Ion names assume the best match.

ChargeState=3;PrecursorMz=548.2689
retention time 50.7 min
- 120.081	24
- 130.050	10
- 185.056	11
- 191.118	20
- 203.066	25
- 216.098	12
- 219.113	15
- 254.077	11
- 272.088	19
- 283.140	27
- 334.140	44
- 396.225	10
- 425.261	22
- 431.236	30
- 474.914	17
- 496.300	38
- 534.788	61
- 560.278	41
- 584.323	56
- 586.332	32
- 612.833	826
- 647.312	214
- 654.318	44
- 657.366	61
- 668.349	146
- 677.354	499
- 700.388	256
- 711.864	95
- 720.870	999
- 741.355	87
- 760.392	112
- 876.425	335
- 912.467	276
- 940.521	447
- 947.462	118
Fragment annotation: 120.08 is immonium F, 185.06 is b2-H2O, 191.12 is int FA-CO, 203.07 is b2, 219.11 is int FA, 272.09 is b3-H2O, 425.26 is y3, 496.30 is y4, 534.79 is y9++, 584.32 is y10++, 612.83 is y11++, 668.35 is y12-H2O++, 677.35 is y12++, 700.39 is y6, 711.86 is y13-H2O++, 720.87 is y13++, 912.47 is y8
Hits:
- DSSEGVRPDGFAHIR [99%]
Modifications: none
Elemental formula: C69H107N23O24
Monoisotopic mass: 1641.7859 Da
Share of listed intensity explained: 67%
Bond coverage: 9 of 14
Protein: Collagen alpha-3(VI) chain (COL6A3, P12111)
Location: 1442-1456
Observed mass: 1641.785 Da
Residues the ladder does not order: D1-S2, P8-D9, G10-F11, H13-R15

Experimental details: Sample organism: Homo sapiens. Conditions of this sample: clinical group: ovarian cancer metastasis; extract: ECM enrichment, urea solubilization, trypsin digest. Cleaved with trypsin. Instrument: Q Exactive.